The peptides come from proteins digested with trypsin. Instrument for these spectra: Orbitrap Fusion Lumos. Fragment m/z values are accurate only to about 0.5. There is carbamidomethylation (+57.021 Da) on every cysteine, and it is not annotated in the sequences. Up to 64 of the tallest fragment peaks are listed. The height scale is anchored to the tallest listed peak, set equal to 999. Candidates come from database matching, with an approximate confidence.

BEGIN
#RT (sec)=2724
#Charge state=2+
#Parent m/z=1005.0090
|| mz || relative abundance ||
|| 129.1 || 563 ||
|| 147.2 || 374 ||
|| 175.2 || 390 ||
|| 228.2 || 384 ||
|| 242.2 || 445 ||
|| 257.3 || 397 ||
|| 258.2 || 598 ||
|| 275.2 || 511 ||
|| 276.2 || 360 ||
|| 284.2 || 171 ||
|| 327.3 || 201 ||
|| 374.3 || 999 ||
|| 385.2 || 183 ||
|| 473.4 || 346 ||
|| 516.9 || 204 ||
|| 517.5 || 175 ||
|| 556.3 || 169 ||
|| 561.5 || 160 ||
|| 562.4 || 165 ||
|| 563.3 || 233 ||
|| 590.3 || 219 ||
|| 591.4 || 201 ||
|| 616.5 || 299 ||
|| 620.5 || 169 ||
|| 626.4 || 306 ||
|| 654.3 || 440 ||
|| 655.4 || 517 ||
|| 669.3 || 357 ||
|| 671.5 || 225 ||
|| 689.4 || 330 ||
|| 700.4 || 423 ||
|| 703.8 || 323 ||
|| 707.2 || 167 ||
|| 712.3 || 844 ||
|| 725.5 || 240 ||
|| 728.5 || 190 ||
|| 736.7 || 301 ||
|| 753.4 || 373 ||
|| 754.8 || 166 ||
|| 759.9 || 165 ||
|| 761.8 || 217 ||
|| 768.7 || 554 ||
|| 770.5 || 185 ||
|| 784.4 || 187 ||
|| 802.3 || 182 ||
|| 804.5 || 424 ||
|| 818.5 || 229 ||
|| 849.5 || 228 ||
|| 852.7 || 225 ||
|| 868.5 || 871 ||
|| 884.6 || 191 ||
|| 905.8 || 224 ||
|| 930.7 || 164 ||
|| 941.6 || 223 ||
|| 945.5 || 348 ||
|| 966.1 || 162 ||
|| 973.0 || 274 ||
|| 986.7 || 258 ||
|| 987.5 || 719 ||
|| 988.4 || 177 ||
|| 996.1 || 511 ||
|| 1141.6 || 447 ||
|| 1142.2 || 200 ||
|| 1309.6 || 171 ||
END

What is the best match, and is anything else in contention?
  LQM[+15.9949]QHVDPSQENIVVQK, 0.99

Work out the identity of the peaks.
129.1 y1-H2O, 147.2 y1, 242.2 b2, 257.3 y2-H2O, 258.2 y2-NH3, 275.2 y2, 374.3 y3, 473.4 y4, 562.4 y10-H2O++, 654.3 b5, 655.4 b11++, 700.4 y6, 712.3 b12++, 753.4 b6, 818.5 b14++, 868.5 b7, 884.6 y15++, 996.1 parent-H2O++, 1141.6 y10, 1309.6 b11